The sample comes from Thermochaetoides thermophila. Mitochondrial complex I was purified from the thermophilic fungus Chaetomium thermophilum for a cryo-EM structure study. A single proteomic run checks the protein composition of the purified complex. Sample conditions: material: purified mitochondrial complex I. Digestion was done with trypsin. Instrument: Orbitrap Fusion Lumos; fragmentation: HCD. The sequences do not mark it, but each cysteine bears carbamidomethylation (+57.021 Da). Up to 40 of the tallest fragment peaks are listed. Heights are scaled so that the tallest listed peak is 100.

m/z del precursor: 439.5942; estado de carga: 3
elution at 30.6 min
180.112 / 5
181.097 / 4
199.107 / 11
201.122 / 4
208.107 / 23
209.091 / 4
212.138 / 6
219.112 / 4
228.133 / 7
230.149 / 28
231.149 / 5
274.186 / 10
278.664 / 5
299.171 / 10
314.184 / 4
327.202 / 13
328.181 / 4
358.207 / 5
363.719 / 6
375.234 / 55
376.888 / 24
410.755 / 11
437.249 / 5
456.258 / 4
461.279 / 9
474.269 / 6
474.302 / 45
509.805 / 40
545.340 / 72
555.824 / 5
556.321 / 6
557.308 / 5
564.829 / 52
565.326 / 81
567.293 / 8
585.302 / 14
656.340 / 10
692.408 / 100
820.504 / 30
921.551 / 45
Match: AVQPTKFAVTVR
Confidence: 0.99
Mods: none; Elemental formula: C60H101N17O16; Monoisotopic mass: 1315.7612 Da; Share of listed intensity explained: 83%; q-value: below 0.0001; From protein: NADH-ubiquinone oxidoreductase B14 subunit-like protein (CTHT_0023140, G0S4Q3); Measured neutral mass: 1315.761 Da
Annotated peaks: internal-PT-H2O at 181.097, internal-PT at 199.107, internal-VT at 201.122, internal-TK-H2O at 212.138, internal-FA at 219.112, internal-VQ at 228.133, internal-TK at 230.149, y2 at 274.186, b3 at 299.171, internal-PTK at 327.202, y3-NH3 at 358.207, y3 at 375.234, y7²⁺ at 410.755, y8²⁺ at 461.279, internal-PTKF at 474.269, y4 at 474.302, y9²⁺ at 509.805, y5 at 545.340, y10-H2O²⁺ at 564.829, y10-NH3²⁺ at 565.326, y6 at 692.408, y7 at 820.504, y8 at 921.551